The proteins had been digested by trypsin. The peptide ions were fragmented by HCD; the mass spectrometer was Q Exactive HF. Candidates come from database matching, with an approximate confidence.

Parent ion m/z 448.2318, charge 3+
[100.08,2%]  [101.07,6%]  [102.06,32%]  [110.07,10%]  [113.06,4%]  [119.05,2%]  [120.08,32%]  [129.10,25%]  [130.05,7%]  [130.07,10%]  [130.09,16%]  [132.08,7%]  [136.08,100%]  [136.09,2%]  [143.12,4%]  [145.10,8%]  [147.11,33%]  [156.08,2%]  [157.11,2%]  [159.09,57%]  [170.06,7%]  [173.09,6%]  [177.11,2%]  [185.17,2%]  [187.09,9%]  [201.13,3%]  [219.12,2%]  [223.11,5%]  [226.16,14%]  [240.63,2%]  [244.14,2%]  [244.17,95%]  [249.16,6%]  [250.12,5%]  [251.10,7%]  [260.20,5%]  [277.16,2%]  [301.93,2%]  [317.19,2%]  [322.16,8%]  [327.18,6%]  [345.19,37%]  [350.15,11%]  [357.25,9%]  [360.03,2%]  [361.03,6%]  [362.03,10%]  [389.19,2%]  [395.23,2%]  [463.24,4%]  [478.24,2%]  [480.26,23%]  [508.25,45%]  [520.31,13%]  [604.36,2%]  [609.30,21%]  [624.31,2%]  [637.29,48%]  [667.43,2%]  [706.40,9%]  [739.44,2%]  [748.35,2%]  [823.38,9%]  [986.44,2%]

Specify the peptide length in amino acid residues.
It contains 10 residues.

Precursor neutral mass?
(m/z − 1.00728) × 3 = 1341.674 Da.

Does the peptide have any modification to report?
Modifications to report: none.

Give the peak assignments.
147.11 y1 | 244.17 y2 | 357.25 y3 | 520.31 y4 | 706.40 y5 | 345.19 b3 | 508.25 b4 | 637.29 b5 | 823.38 b6 | 986.44 b7 | 129.10 y1-H2O | 130.09 y1-NH3 | 226.16 y2-H2O | 327.18 b3-H2O | 317.19 a3 | 480.26 a4 | 609.30 a5 | 223.11 int SY-CO | 249.16 int YI-CO | 251.10 int SY | 277.16 int YI | 322.16 int WY-CO | 350.15 int WY | 463.24 int WYI | 102.06 imm. E | 136.08 imm. Y | 159.09 imm. W

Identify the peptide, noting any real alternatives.
RTSYEWYIPK
Confidence: 99%

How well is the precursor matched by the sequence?
The mass error is +1.4 ppm, as the calculated m/z is 448.2312.